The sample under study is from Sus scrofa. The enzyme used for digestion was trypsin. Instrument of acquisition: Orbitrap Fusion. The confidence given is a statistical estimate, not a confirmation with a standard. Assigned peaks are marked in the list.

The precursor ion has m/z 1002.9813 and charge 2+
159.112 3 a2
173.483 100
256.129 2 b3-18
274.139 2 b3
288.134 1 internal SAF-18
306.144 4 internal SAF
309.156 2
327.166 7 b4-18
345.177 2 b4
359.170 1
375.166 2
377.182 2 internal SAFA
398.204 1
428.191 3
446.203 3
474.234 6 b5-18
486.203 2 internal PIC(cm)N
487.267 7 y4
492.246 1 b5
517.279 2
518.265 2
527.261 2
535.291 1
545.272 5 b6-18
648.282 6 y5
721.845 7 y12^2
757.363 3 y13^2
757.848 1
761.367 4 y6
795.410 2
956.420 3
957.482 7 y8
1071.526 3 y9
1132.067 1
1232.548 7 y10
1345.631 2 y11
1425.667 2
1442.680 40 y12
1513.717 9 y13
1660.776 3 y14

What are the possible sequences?
SVSAFAPIC(cm)NPVLC(cm)PWGK [99%]